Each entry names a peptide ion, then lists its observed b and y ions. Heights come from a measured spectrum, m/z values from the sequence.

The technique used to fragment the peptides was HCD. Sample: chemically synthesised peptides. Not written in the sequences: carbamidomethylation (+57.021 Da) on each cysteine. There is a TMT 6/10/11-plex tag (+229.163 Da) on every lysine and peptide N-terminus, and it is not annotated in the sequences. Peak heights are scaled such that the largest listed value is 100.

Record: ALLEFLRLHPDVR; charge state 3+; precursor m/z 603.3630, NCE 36
175.119 12 y1
274.187 100 y2
301.207 4 b1
312.167 1 y5^2
414.291 4 b2
486.267 4 y4
527.375 4 b3
536.839 6 b7^2
576.835 4 y9^2
593.381 1 b8^2
623.326 3 y5
656.418 8 b4
661.911 12 b9^2
710.437 2 b10^2
736.410 3 y6
754.441 2 y12^2
767.951 94 b11^2
803.486 5 b5
817.485 2 b12^2
916.570 1 b6

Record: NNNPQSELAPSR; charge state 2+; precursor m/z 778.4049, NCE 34
175.119 43 y1
262.151 3 y2
344.213 50 b1
359.204 47 y3
430.241 40 y4
458.256 51 b2
543.325 49 y5
572.299 100 b3
669.352 10 b4
672.367 8 y6
759.400 19 y7
797.410 20 b5
884.442 15 b6
887.458 8 y8
984.511 86 y9
1013.485 44 b7
1098.554 24 y10
1126.569 22 b8
1197.606 16 b9
1212.597 20 y11

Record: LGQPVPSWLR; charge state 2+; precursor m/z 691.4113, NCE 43
175.119 62 y1
288.203 8 y2
343.254 32 b1
400.276 38 b2
474.282 6 y3
528.334 100 b3
561.314 3 y4
625.387 11 b4
658.367 24 y5
724.456 27 b5
757.436 3 y6
854.488 25 y7
908.540 6 b7
982.547 2 y8
1039.568 17 y9
1094.620 1 b8

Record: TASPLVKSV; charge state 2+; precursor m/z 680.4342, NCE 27
331.218 44 b1
402.255 43 b2
489.287 75 b3
562.376 24 y3
578.379 100 b7^2
621.895 66 b8^2
661.445 10 y4
699.424 12 b5
774.529 5 y5
798.492 16 b6
871.581 46 y6
958.613 21 y7
1029.651 20 y8

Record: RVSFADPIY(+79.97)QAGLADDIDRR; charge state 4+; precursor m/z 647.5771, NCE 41
166.114 22 y2^2
175.119 26 y1
223.627 2 y3^2
280.169 12 y4^2
286.690 2 b3^2
331.220 13 y2
337.683 15 y5^2
395.742 5 b5^2
430.715 6 y7^2
453.256 100 b6^2
501.782 25 b7^2
515.767 8 y9^2
551.286 8 y10^2
558.324 19 b8^2
559.331 5 y4
561.601 3 y14^3
615.315 6 y11^2
679.839 11 b9^2
736.830 7 y12^2
743.868 3 b10^2
807.898 3 b12^2
841.898 4 y14^2
905.504 21 b6

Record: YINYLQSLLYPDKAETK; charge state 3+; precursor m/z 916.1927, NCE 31
376.276 11 y1
393.234 22 b1
477.323 16 y2
506.318 20 b2
517.834 100 y5^2
606.366 8 y3
620.361 16 b3
623.874 85 y7^2
677.403 11 y4
705.406 46 y8^2
761.948 20 y9^2
783.424 27 b4
818.490 10 y10^2
862.006 20 y11^2
896.508 32 b5
926.035 20 y12^2
982.577 18 y13^2
1024.567 18 b6
1034.661 7 y5
1035.587 10 b13^2
1064.109 9 y14^2
1071.106 8 b14^2
1111.599 19 b7
1121.130 26 y15^2
1135.627 13 b15^2
1149.688 5 y6
1177.672 22 y16^2
1186.151 5 b16^2
1224.683 22 b8
1246.741 78 y7
1337.767 30 b9
1409.804 23 y8
1500.830 21 b10
1522.888 7 y9
1712.910 11 b12
1723.004 2 y11

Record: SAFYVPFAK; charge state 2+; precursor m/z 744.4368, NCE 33
317.202 9 b1
376.276 18 y1
388.239 17 b2
447.313 10 y2
535.308 25 b3
594.381 4 y3
691.434 100 y4
698.371 50 b4
790.502 16 y5
797.440 58 b5
953.566 12 y6
1041.561 3 b7
1100.634 6 y7
1112.598 3 b8
1171.671 4 y8

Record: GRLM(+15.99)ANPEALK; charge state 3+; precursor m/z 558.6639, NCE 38
222.150 15 b2^2
278.692 3 b3^2
352.210 4 b4^2
376.276 82 y1
387.728 3 b5^2
393.750 27 y5^2
443.293 3 b2
444.750 14 b6^2
489.360 58 y2
493.276 2 b7^2
556.377 5 b3
557.797 13 b8^2
559.807 11 y8^2
560.397 100 y3
593.316 7 b9^2
649.858 3 b10^2
689.440 28 y4
774.449 3 b5
786.492 58 y5
888.492 5 b6
900.535 4 y6
971.572 5 y7
1298.709 4 b10

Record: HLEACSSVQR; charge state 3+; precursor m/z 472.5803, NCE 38
175.119 58 y1
184.118 8 b1^2
240.660 8 b2^2
303.178 12 y2
305.182 42 b3^2
340.700 19 b4^2
367.229 100 b1
402.246 12 y3
464.231 8 b6^2
480.313 31 b2
489.278 31 y4
576.310 58 y5
609.356 35 b3
680.393 15 b4
736.341 27 y6
807.378 19 y7

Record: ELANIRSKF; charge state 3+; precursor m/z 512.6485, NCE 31
166.086 9 y1
359.213 20 b1
383.742 6 y4^2
440.284 11 y5^2
463.785 29 b6^2
472.297 32 b2
507.301 23 b7^2
523.344 28 y2
532.824 7 y7^2
543.334 49 b3
589.366 55 y8^2
610.376 83 y3
657.377 100 b4
770.461 20 b5

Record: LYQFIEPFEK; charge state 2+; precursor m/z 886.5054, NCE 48
343.254 100 b1
376.276 34 y1
505.318 19 y2
506.318 52 b2
634.376 59 b3
652.387 7 y3
749.440 21 y4
781.445 20 b4
878.482 2 y5
894.529 4 b5
1023.571 2 b6

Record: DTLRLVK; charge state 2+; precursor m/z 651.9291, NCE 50
345.197 100 b1
358.219 7 b4^2
372.768 2 y4^2
376.276 78 y1
429.310 3 y5^2
446.245 83 b2
475.344 32 y2
479.834 8 y6^2
559.329 37 b3
588.428 25 y3
715.430 21 b4
828.514 5 b5
927.582 5 b6
958.661 7 y6

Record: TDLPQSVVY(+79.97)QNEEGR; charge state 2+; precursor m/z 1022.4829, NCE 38
175.119 6 y1
232.140 14 y2
331.218 9 b1
361.183 9 y3
446.245 100 b2
490.226 4 y4
559.329 29 b3
587.250 3 y9^2
604.269 4 y5
656.382 2 b4
732.327 3 y6
784.440 6 b5
871.472 6 b6
970.541 6 b7
975.357 4 y7
1069.609 5 b8
1074.425 4 y8
1173.494 2 y9
1260.526 4 y10
1312.639 1 b9
1485.637 11 y12
1598.721 4 y13